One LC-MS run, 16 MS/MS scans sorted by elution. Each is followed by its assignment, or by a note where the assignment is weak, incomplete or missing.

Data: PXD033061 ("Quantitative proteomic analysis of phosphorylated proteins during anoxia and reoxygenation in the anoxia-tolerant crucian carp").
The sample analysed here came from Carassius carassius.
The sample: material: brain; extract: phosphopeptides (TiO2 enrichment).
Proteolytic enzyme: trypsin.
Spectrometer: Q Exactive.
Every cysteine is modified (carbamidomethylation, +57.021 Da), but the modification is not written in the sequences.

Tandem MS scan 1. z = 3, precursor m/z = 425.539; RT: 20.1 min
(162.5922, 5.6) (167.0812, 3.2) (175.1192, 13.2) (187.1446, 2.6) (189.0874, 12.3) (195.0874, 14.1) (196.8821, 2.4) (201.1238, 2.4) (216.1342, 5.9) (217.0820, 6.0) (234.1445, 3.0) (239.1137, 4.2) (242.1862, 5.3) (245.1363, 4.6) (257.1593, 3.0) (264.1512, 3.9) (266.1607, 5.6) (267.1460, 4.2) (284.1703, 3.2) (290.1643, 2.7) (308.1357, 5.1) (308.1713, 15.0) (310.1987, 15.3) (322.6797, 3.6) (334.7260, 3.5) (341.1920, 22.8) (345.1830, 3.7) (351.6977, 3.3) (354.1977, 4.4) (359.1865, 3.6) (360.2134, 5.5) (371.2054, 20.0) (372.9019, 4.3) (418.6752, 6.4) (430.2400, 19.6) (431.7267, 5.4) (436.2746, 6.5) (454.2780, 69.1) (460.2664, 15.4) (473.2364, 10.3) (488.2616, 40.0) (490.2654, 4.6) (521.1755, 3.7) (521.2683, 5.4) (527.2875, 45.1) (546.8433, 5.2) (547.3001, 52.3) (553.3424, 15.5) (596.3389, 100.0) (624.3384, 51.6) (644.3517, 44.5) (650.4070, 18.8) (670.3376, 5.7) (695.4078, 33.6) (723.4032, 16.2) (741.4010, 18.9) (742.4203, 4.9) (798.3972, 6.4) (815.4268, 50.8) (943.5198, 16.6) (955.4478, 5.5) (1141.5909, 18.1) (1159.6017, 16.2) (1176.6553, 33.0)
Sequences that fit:
1. KTHS(ph)PPSWVR	0.70
2. KT(ph)HSPPSWVR	0.25
Peak labels, assuming the first: 175.1192 y1 | 257.1593 y2-NH3 | 267.1460 b5-H3PO4(2+) | 322.6797 y5(2+) | 359.1865 b7-H3PO4(2+) | 371.2054 y6(2+) | 460.2664 y3 | 547.3001 y4 | 644.3517 y5 | 741.4010 y6

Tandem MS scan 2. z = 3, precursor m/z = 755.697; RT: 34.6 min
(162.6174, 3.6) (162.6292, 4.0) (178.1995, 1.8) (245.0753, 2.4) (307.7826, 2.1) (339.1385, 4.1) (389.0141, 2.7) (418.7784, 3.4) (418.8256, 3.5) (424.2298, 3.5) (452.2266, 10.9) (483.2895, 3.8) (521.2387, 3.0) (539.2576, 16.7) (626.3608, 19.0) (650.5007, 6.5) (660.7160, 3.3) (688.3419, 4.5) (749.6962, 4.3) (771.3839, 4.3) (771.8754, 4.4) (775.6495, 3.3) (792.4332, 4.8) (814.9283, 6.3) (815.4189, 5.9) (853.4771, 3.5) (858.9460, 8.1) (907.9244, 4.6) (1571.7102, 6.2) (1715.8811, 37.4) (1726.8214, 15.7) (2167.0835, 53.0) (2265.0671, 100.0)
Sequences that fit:
1. SGGHLSPGSPVQRDPS(ph)PPAVSR	0.60
2. anything else	0.40
Peak labels: 339.1385 b4 | 424.2298 a5 | 452.2266 b5 | 521.2387 b6-H2O | 539.2576 b6 | 626.3608 y6 | 688.3419 b14(2+) | 749.6962 p-H2O(3+) | 771.3839 b16-H3PO4(2+) | 792.4332 y8-H3PO4 | 814.9283 y16-H3PO4(2+) | 1715.8811 y17-H3PO4 | 1726.8214 y16 | 2265.0671 p

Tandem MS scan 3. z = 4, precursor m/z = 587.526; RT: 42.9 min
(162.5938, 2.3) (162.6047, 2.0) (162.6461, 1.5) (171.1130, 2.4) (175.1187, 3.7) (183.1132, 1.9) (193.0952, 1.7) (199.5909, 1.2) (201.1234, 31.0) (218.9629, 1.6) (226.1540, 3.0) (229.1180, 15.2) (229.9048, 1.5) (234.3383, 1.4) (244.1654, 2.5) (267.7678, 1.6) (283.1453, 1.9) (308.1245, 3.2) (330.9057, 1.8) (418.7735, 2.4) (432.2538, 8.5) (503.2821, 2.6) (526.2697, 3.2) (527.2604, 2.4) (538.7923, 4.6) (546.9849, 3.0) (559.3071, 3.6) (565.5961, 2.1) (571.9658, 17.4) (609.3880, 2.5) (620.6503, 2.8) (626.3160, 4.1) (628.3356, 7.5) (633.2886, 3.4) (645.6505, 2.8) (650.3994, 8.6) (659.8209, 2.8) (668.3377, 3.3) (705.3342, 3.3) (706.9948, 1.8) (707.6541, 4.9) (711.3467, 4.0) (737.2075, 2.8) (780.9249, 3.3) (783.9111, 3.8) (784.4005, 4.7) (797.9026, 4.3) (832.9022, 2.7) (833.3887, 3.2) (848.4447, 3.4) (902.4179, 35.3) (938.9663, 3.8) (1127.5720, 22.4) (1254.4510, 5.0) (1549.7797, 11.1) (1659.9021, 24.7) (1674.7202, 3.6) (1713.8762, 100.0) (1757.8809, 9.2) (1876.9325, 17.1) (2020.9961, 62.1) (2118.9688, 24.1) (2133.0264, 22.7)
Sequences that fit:
1. VESGYFS(ph)LEKPKPEEDKER	0.99
Peak labels: 175.1187 y1 | 201.1234 a2 | 226.1540 int(KP) | 229.1180 b2 | 308.1245 int(SGY) | 432.2538 y3 | 628.3356 y10(2+) | 706.9948 y17(3+) | 783.9111 y13-H3PO4(2+) | 832.9022 y13(2+) | 902.4179 y7 | 938.9663 y15-H3PO4(2+) | 1127.5720 y9 | 1713.8762 y14-H3PO4 | 1876.9325 y15-H3PO4 | 2020.9961 y17-H3PO4 | 2118.9688 y17

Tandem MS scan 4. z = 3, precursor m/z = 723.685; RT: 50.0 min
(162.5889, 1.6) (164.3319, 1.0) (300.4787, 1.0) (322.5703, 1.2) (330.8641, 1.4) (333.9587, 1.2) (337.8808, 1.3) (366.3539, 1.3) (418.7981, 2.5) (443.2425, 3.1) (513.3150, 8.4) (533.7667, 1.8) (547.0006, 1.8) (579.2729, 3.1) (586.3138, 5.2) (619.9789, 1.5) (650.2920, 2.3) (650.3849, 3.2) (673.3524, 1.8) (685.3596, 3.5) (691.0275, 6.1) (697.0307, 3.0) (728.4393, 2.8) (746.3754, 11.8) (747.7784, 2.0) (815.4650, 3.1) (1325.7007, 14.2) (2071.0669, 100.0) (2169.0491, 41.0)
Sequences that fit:
1. (ac)-MIRPHS(ph)PGPCVSSKPAGLR	0.90
Peak labels: 443.2425 b3 | 513.3150 y5 | 579.2729 b10-H3PO4(2+) | 586.3138 y11(2+) | 691.0275 p-H3PO4(3+) | 728.4393 y7 | 746.3754 b6-H3PO4 | 815.4650 y8 | 1325.7007 y13 | 2169.0491 p

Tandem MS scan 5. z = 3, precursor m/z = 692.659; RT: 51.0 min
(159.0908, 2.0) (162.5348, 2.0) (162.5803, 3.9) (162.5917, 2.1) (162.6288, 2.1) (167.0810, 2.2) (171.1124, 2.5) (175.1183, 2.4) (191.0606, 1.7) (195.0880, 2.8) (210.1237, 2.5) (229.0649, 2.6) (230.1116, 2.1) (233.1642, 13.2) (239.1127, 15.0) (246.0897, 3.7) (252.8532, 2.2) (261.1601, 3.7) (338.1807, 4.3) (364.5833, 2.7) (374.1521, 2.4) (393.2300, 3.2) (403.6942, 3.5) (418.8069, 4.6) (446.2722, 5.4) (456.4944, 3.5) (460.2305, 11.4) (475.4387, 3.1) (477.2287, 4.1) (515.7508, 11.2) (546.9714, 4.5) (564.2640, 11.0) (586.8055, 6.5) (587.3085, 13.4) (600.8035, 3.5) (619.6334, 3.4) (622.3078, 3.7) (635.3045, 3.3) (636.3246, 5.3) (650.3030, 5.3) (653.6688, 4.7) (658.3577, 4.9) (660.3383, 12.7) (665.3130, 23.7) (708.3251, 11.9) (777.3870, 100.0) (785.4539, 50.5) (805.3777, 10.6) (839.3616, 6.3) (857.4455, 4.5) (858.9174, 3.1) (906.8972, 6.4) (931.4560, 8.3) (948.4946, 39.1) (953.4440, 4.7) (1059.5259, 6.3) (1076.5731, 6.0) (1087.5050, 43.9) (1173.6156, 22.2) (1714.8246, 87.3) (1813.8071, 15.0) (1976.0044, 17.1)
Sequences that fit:
1. THVTEAS(ph)PPQGIITSSQDK	0.85
2. THVT(ph)EASPPQGIITSSQDK	0.10
Peak labels, assuming the first: 230.1116 y4-H2O(2+) | 239.1127 b2 | 338.1807 b3 | 477.2287 y4 | 515.7508 b10-H3PO4(2+) | 564.2640 y5 | 587.3085 y11(2+) | 600.8035 b12-H3PO4(2+) | 665.3130 y6 | 708.3251 b7-H3PO4 | 805.3777 b8-H3PO4 | 858.9174 b17-H3PO4(2+) | 931.4560 y9-NH3 | 948.4946 y9 | 1059.5259 y10-NH3 | 1076.5731 y10 | 1087.5050 b11-H3PO4 | 1173.6156 y11

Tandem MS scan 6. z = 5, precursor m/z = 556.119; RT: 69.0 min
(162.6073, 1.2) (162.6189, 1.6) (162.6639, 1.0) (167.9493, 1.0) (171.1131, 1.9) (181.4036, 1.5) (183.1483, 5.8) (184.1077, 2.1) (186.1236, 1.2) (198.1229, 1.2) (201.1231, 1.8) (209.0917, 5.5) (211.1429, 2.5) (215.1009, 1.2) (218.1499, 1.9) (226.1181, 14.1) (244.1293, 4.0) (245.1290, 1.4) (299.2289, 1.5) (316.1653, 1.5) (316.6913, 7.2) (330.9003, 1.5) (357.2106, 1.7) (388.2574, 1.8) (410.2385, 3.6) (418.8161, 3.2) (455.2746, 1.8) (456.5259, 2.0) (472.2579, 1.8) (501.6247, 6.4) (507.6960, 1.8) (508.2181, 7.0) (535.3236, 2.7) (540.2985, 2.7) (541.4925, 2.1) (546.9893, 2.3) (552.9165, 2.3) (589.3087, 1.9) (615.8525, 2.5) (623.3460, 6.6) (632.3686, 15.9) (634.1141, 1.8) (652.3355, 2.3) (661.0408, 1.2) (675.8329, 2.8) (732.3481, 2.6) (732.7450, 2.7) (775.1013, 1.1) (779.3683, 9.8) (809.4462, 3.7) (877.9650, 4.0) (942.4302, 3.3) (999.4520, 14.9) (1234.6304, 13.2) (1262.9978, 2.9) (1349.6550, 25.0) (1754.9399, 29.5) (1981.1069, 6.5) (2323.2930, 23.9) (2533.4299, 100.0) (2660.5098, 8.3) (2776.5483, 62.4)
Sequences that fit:
1. DKPLKDVIIHDSGKIEVEKPFAVAK	0.99
Peak labels: 171.1131 int(AV) | 183.1483 int(PL-CO) | 186.1236 int(GK) | 201.1231 y2-NH3 | 211.1429 int(PL) | 215.1009 int(DV) | 218.1499 y2 | 226.1181 b2-H2O | 244.1293 b2 | 245.1290 int(PF) | 316.1653 int(PFA) | 316.6913 y6(2+) | 357.2106 int(LKD) | 388.2574 y4 | 455.2746 b8(2+) | 501.6247 y14(3+) | 535.3236 y5 | 615.8525 y11(2+) | 623.3460 y17(3+) | 632.3686 y6 | 661.0408 y18(3+) | 775.1013 y21(3+) | 809.4462 y15(2+) | 877.9650 y16(2+) | 1754.9399 y16 | 1981.1069 y18 | 2323.2930 y21 | 2533.4299 y23 | 2776.5483 p

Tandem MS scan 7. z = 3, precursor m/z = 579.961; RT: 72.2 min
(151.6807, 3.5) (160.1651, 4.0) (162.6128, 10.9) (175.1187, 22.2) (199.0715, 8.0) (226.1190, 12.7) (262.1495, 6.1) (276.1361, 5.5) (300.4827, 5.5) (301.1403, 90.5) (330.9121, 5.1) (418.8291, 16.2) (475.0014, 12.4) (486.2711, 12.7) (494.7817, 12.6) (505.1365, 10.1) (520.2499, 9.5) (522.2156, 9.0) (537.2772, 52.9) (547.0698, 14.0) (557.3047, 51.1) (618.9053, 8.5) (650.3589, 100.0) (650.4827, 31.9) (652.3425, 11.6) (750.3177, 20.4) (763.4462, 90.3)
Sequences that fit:
1. SKS(ph)PVGNPQLIQFSR	0.70
2. S(ph)KSPVGNPQLIQFSR	0.15
Peak labels, assuming the first: 175.1187 y1 | 226.1190 int(PQ) | 262.1495 y2 | 276.1361 int(QF) | 486.2711 y8-NH3(2+) | 494.7817 y8(2+) | 520.2499 y4-NH3 | 537.2772 y4 | 650.3589 y5 | 652.3425 b7-H3PO4 | 750.3177 b7 | 763.4462 y6

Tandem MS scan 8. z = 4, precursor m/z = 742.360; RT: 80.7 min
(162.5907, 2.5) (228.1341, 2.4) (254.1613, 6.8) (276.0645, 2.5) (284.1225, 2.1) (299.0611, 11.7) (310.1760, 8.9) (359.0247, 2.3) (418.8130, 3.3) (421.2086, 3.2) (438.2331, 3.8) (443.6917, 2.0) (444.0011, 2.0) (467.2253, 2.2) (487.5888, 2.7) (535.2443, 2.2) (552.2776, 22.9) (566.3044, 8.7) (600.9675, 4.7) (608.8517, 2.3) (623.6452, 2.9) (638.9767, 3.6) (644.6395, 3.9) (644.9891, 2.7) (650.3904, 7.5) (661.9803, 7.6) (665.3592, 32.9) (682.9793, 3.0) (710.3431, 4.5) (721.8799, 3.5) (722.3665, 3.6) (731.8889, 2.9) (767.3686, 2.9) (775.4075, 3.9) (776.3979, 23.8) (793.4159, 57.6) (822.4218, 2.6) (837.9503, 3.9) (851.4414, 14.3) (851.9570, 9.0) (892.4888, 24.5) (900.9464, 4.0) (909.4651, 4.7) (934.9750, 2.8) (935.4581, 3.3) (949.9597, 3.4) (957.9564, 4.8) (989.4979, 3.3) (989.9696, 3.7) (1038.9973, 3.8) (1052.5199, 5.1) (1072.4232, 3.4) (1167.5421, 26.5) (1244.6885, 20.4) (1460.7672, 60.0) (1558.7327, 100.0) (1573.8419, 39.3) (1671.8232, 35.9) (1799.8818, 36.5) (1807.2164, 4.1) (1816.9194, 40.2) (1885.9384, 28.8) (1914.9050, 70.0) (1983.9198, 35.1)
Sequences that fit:
1. RPT(ph)VESHRVSITDLQDCVQLNQYK	0.35
2. RPTVES(ph)HRVSITDLQDCVQLNQYK	0.30
3. RPTVESHRVS(ph)ITDLQDCVQLNQYK	0.30
Peak labels, assuming the first: 228.1341 int(VQ) | 254.1613 b2 | 276.0645 int(DC) | 310.1760 y2 | 421.2086 y3-NH3 | 438.2331 y3 | 552.2776 y4 | 566.3044 b10-H3PO4(2+) | 638.9767 b16(3+) | 665.3592 y5 | 776.3979 y6-NH3 | 793.4159 y6 | 892.4888 y7 | 957.9564 b16(2+) | 1052.5199 y8 | 1167.5421 y9 | 1244.6885 b11-H3PO4 | 1460.7672 b13-H3PO4 | 1558.7327 b13 | 1573.8419 b14-H3PO4 | 1671.8232 b14 | 1799.8818 b15 | 1816.9194 b16-H3PO4 | 1914.9050 b16

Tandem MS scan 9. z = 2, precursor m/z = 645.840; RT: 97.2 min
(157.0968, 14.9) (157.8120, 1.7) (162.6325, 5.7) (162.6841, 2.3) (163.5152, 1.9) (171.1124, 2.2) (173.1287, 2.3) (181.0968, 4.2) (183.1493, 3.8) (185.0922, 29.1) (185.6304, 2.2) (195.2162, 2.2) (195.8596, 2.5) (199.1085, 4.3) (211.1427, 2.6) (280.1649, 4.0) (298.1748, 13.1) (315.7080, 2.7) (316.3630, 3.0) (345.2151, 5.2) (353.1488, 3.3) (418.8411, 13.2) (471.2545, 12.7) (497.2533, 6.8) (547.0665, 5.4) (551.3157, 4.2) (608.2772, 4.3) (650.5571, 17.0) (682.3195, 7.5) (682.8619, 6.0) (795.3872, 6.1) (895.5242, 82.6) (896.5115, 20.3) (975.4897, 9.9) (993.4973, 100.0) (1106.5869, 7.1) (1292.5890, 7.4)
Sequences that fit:
1. SPLPTIIGS(ph)PTK	0.98
Peak labels: 157.0968 a2 | 171.1124 int(IG) | 181.0968 int(PT-H2O) | 183.1493 int(PL-CO) | 185.0922 b2 | 199.1085 int(PT) | 211.1427 int(PL) | 280.1649 b3-H2O | 298.1748 b3 | 345.2151 y3 | 471.2545 y5-H3PO4 | 497.2533 y9(2+) | 682.3195 y6 | 795.3872 y7 | 895.5242 y9-H3PO4 | 975.4897 y9-H2O | 993.4973 y9 | 1106.5869 y10

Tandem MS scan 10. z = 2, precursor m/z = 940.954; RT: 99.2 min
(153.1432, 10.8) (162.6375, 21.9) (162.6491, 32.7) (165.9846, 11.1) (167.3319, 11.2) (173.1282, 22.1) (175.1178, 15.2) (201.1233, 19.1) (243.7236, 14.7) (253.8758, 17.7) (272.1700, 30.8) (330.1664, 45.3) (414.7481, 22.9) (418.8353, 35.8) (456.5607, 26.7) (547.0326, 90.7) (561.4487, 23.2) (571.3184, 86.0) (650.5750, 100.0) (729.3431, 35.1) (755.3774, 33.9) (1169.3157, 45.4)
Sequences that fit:
1. SLEVLSVTEQGS(ph)PTTPR	0.55
2. SLEVLS(ph)VTEQGSPTTPR	0.25
3. SLEVLSVT(ph)EQGSPTTPR	0.05
Peak labels, assuming the first: 173.1282 a2 | 175.1178 y1 | 201.1233 b2 | 272.1700 y2 | 330.1664 b3 | 571.3184 y5

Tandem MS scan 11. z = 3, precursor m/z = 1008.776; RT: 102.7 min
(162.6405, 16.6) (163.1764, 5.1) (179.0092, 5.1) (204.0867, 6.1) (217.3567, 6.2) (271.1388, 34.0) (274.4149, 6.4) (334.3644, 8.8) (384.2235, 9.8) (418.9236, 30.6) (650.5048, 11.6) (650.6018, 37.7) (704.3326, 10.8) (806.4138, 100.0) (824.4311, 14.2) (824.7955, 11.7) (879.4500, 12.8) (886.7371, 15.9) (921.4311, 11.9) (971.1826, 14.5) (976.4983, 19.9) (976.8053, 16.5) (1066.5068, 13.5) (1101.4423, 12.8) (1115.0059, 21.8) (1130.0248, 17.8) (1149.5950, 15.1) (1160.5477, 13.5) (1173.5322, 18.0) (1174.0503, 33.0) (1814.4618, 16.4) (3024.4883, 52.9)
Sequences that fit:
1. GVNLSES(ph)EAEQDGDHNITELPQVYSGR	0.35
2. GVNLS(ph)ESEAEQDGDHNITELPQVYSGR	0.20
3. anything else	0.45
Peak labels, assuming the first: 271.1388 b3 | 384.2235 b4 | 806.4138 y7 | 824.7955 b15(2+) | 1101.4423 b20-NH3(2+) | 1149.5950 y10 | 1173.5322 b22-H3PO4(2+)

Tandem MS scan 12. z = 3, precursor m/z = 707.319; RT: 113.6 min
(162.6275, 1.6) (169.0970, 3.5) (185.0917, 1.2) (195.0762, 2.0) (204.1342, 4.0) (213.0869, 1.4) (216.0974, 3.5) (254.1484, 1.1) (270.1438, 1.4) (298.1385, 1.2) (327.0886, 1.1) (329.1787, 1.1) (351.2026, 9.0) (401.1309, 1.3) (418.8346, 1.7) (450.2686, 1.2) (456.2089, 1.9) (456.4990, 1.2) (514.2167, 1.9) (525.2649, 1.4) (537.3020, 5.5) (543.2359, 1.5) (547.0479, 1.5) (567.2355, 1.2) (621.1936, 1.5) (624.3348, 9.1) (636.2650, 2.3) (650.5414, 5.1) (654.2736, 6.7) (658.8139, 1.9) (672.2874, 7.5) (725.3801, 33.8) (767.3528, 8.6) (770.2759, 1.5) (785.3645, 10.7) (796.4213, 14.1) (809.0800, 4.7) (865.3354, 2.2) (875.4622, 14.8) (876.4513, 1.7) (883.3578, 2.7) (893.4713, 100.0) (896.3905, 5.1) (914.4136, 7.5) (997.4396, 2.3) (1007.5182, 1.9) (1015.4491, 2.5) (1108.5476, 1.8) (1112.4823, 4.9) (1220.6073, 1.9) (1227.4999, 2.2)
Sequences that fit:
1. GTLS(ph)DSEIETNPATSSVFGK	0.40
2. GTLSDS(ph)EIETNPATSSVFGK	0.30
3. GT(ph)LSDSEIETNPATSSVFGK	0.30
Peak labels, assuming the first: 169.0970 int(PA) | 204.1342 y2 | 216.0974 int(TN) | 254.1484 b3-H2O | 270.1438 int(PAT) | 351.2026 y3 | 450.2686 y4 | 456.2089 b5-H3PO4 | 537.3020 y5 | 543.2359 b6-H3PO4 | 624.3348 y6 | 672.2874 b7-H3PO4 | 725.3801 y7 | 785.3645 b8-H3PO4 | 796.4213 y8 | 865.3354 b8-H2O | 875.4622 y9-H2O | 876.4513 y9-NH3 | 883.3578 b8 | 893.4713 y9 | 914.4136 b9-H3PO4 | 1007.5182 y10 | 1015.4491 b10-H3PO4 | 1108.5476 y11

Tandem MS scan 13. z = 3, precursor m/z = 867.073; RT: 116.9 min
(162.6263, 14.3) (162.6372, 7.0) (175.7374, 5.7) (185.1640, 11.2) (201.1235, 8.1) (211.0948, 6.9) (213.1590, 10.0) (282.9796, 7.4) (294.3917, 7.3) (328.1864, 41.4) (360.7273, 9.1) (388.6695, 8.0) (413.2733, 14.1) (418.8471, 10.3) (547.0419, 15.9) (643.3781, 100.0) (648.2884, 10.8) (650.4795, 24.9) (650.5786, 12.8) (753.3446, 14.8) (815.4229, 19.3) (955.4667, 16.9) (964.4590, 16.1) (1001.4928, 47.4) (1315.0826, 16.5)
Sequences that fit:
1. LVDIICEKMS(ph)ESLDAGDPAVTGAK	0.35
2. LVDIICEKMSES(ph)LDAGDPAVTGAK	0.20
3. anything else	0.45
Peak labels, assuming the first: 185.1640 a2 | 201.1235 y2-NH3 | 213.1590 b2 | 328.1864 b3 | 643.3781 y7 | 815.4229 y9 | 1001.4928 y11

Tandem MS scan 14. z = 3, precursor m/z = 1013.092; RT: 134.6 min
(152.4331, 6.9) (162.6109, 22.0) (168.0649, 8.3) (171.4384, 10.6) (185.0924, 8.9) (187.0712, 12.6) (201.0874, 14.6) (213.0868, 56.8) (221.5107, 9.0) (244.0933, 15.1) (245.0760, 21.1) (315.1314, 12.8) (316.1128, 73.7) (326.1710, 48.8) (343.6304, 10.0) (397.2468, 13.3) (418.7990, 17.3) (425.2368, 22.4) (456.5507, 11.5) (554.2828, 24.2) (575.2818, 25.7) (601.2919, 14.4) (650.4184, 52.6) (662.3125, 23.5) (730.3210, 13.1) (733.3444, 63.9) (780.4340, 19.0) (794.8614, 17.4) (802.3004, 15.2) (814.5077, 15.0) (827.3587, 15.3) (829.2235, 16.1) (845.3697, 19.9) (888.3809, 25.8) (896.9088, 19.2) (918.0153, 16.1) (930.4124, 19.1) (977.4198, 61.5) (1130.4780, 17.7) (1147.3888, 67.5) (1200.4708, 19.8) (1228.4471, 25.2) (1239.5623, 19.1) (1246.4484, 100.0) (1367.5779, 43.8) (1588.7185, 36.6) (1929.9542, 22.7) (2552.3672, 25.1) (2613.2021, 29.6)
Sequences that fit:
1. AEDIDEEDDDVPDLVENFDEASKNEAN	0.90
Peak labels: 185.0924 int(PD-CO) | 187.0712 y2-NH3 | 201.0874 b2 | 213.0868 int(PD) | 244.0933 int(EN) | 245.0760 int(ED) | 315.1314 y3-H2O | 316.1128 b3 | 326.1710 int(PDL) | 425.2368 int(VPDL) | 554.2828 int(PDLVE) | 575.2818 y5 | 662.3125 y6 | 733.3444 y7 | 802.3004 b7 | 845.3697 y8-NH3 | 977.4198 y9 | 1147.3888 b10 | 1228.4471 b11-H2O | 1246.4484 b11 | 1367.5779 y12

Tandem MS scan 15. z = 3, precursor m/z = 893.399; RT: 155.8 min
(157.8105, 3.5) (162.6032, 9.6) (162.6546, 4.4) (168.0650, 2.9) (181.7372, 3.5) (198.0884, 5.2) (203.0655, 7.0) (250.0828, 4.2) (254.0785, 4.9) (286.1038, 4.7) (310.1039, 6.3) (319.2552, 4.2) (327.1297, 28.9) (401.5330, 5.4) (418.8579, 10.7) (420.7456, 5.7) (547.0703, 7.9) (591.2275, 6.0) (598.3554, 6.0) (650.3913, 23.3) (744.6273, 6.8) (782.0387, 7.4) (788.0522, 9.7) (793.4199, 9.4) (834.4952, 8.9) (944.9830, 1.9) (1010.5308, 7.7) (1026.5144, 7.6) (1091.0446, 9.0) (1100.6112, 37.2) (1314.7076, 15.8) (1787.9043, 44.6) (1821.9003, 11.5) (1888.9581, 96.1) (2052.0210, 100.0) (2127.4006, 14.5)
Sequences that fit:
1. DSS(ph)QEYTDSTGIDVHEFLVNTLK	0.75
2. DS(ph)SQEYTDSTGIDVHEFLVNTLK	0.10
3. anything else	0.15
Peak labels, assuming the first: 203.0655 b2 | 793.4199 y14(2+) | 834.4952 y7 | 944.9830 y17(2+) | 1026.5144 y18(2+) | 1091.0446 y19(2+) | 1100.6112 y9 | 1314.7076 y11 | 1787.9043 y16 | 1888.9581 y17 | 2052.0210 y18

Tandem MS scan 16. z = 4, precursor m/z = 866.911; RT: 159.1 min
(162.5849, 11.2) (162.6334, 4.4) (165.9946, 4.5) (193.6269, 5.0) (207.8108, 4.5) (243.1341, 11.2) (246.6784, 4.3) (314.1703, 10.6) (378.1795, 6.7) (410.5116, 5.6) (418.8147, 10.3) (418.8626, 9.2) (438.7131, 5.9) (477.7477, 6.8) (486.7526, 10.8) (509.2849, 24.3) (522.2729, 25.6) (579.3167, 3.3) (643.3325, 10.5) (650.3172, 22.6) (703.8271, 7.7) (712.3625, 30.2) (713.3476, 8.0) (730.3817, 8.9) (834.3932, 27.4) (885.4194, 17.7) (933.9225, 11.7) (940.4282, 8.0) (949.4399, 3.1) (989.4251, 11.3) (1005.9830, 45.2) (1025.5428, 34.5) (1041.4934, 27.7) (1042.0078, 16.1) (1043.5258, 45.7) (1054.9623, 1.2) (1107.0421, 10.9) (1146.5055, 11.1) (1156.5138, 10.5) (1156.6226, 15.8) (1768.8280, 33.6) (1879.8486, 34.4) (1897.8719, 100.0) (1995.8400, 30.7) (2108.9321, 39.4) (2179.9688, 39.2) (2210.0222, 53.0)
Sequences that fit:
1. QTLQSATIEAIEAIETDEDGEAIRGFS(ph)PQHK	0.90
Peak labels: 243.1341 int(IE) | 314.1703 int(IEA) | 509.2849 y4 | 703.8271 y12(2+) | 712.3625 b7-H2O | 713.3476 b7-NH3 | 730.3817 b7 | 834.3932 y15-H3PO4(2+) | 933.9225 y16(2+) | 949.4399 y17-H3PO4(2+) | 989.4251 y17-H2O(2+) | 1005.9830 y18-H3PO4(2+) | 1025.5428 b10-H2O | 1041.4934 y28(3+) | 1043.5258 b10 | 1054.9623 y18(2+) | 1146.5055 y20-NH3(2+) | 1156.6226 b11 | 1768.8280 y16-H3PO4 | 1897.8719 y17-H3PO4 | 1995.8400 y17 | 2108.9321 y18 | 2179.9688 y19